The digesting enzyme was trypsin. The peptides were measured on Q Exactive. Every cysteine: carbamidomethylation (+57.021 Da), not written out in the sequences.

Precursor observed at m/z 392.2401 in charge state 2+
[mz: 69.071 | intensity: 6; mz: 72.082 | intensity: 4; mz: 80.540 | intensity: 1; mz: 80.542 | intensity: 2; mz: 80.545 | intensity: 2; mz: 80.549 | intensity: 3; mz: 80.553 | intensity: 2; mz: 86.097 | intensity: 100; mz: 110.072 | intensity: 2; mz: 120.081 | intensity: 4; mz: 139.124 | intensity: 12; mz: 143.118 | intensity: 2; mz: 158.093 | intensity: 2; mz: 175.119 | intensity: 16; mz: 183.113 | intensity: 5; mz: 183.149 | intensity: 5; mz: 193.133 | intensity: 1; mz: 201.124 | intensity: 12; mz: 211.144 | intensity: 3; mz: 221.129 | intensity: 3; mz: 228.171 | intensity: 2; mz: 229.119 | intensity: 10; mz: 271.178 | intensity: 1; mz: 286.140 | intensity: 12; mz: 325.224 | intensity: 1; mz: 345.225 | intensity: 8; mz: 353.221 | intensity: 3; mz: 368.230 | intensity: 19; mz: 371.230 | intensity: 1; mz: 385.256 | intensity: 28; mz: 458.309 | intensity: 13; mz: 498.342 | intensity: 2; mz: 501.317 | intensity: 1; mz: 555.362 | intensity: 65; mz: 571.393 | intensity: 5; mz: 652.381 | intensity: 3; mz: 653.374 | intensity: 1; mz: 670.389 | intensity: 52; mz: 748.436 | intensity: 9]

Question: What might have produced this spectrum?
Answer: IDGLPLR, 0.98

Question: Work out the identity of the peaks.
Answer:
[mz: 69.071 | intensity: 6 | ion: unknown; mz: 72.082 | intensity: 4 | ion: unknown; mz: 80.540 | intensity: 1 | ion: unknown; mz: 80.542 | intensity: 2 | ion: unknown; mz: 80.545 | intensity: 2 | ion: unknown; mz: 80.549 | intensity: 3 | ion: unknown; mz: 80.553 | intensity: 2 | ion: unknown; mz: 86.097 | intensity: 100 | ion: imm L/I; mz: 110.072 | intensity: 2 | ion: unknown; mz: 120.081 | intensity: 4 | ion: unknown; mz: 139.124 | intensity: 12 | ion: unknown; mz: 143.118 | intensity: 2 | ion: unknown; mz: 158.093 | intensity: 2 | ion: y1-NH3; mz: 175.119 | intensity: 16 | ion: y1; mz: 183.113 | intensity: 5 | ion: unknown; mz: 183.149 | intensity: 5 | ion: internal LP-CO; mz: 193.133 | intensity: 1 | ion: unknown; mz: 201.124 | intensity: 12 | ion: a2; mz: 211.144 | intensity: 3 | ion: internal LP; mz: 221.129 | intensity: 3 | ion: unknown; mz: 228.171 | intensity: 2 | ion: unknown; mz: 229.119 | intensity: 10 | ion: b2; mz: 271.178 | intensity: 1 | ion: y2-NH3; mz: 286.140 | intensity: 12 | ion: b3; mz: 325.224 | intensity: 1 | ion: unknown; mz: 345.225 | intensity: 8 | ion: unknown; mz: 353.221 | intensity: 3 | ion: unknown; mz: 368.230 | intensity: 19 | ion: y3-NH3; mz: 371.230 | intensity: 1 | ion: unknown; mz: 385.256 | intensity: 28 | ion: y3; mz: 458.309 | intensity: 13 | ion: unknown; mz: 498.342 | intensity: 2 | ion: y4; mz: 501.317 | intensity: 1 | ion: unknown; mz: 555.362 | intensity: 65 | ion: y5; mz: 571.393 | intensity: 5 | ion: unknown; mz: 652.381 | intensity: 3 | ion: y6-H2O; mz: 653.374 | intensity: 1 | ion: unknown; mz: 670.389 | intensity: 52 | ion: y6; mz: 748.436 | intensity: 9 | ion: unknown]

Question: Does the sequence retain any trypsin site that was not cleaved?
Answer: There are none.

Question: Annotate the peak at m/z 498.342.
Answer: m/z 498.342, ion y4, the last 4 residues (LPLR), charge 1+.

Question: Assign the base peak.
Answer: That's imm L/I at m/z 86.097, in other words the immonium ion of leucine or isoleucine.

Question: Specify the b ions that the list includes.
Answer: b2 and b3.